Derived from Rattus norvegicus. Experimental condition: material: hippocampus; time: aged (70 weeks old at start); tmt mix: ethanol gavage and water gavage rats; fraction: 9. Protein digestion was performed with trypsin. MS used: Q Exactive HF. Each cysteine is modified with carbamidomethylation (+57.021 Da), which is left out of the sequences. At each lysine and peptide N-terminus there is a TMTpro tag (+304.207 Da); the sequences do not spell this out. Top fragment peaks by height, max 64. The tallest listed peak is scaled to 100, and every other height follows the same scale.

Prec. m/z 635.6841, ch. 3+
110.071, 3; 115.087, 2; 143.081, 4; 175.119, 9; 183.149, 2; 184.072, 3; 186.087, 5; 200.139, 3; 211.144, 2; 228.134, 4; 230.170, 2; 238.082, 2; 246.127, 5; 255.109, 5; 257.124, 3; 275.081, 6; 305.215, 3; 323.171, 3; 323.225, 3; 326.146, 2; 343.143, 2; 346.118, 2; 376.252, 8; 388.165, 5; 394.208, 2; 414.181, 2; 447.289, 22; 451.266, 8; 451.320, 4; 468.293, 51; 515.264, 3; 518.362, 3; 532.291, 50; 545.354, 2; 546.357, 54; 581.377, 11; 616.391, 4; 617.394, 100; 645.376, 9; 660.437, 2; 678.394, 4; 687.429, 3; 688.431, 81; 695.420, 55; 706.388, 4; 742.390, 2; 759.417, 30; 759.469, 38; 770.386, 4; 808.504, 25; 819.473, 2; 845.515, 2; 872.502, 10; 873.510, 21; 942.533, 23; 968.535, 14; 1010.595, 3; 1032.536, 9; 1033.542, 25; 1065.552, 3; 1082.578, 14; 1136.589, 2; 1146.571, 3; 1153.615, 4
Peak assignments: {"b4": 617.394, "b5": 688.431, "y6-CH4SO": 695.420, "b3": 546.357, "y4-CH4SO": 468.293, "y4": 532.291, "b6": 759.469, "y6": 759.417, "b8": 1033.542, "y7-CH4SO": 808.504, "b2": 447.289, "b7": 873.510, "y8-CH4SO": 968.535, "y9-CH4SO": 1082.578, "y5-CH4SO": 581.377, "y7": 872.502, "y5": 645.376, "y1": 175.119, "y8": 1032.536, "b1": 376.252, "internal NC": 275.081, "internal NCI": 388.165, "internal AN": 186.087, "internal IN": 228.134, "y10-CH4SO": 1153.615, "internal AA": 143.081, "a3": 518.362, "y4-NH3": 515.264, "internal IN-CO": 200.139, "y9": 1146.571, "whole tag": 305.215, "internal AAN": 257.124, "internal AA-CO": 115.087, "internal IP": 211.144, "internal ANC": 346.118, "internal IP-CO": 183.149, "a5": 660.437, "y6-NH3": 742.390, "a7": 845.515}
Putative IDs:
  AAVAAANCINIPLM[Oxidation]R, 95%
  AAVAAANCINIP[Oxidation]LMR, 5%
These differ only in where the modification sits.
Chemical formula: C75[13C]7H142N22[15N]2O23S2 | Precursor error: +0.4 ppm | Matched intensity: 88% | Bonds covered: 12 of 14 | Neutral mass: 1904.030 Da | Cleavage: one end was not made by the enzyme | Residues whose order the peaks leave open: P12-M14